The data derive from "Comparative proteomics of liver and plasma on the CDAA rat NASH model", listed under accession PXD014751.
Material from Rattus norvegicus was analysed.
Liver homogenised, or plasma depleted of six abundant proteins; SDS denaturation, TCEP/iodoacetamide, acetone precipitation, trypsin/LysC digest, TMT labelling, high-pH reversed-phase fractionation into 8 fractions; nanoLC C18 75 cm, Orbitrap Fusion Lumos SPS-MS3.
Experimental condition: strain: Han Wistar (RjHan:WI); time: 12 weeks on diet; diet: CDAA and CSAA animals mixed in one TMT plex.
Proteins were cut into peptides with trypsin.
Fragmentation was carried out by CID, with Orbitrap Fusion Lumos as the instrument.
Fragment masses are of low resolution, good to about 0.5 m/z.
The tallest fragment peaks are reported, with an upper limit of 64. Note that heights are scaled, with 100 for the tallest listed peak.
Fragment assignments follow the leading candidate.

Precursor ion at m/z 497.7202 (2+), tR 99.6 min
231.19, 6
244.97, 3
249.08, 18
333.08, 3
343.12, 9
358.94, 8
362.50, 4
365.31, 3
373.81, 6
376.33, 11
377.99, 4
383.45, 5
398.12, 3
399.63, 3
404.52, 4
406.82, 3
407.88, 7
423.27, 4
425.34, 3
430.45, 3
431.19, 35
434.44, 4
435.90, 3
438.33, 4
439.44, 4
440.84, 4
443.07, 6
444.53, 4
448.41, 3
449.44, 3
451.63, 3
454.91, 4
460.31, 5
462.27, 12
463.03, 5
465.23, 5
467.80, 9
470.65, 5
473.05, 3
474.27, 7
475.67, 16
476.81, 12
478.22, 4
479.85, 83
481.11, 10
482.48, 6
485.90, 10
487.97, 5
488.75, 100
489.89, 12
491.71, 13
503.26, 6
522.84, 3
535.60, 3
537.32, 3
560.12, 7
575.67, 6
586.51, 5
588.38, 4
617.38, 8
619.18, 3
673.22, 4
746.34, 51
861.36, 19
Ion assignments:
249.08 y2
343.12 b1
377.99 y3
488.75 p-H2O++
503.26 b2
617.38 b4
746.34 b5
861.36 b6
ID: [+229.1629]-LC[+57.0215]GGEDD 98%
Modified residues: a TMT 6/10/11-plex tag on the N-terminus and carbamidomethylation on C2; Calculated mass: 993.4276 Da; Mass error: -1.8 ppm; Explained intensity: 34%; Backbone bonds with an ion: 5 of 6; Protein: Annexin A5 (Anxa5, P14668); Position in protein: 313-319; Species: Rattus norvegicus; Stretches of unproven order: none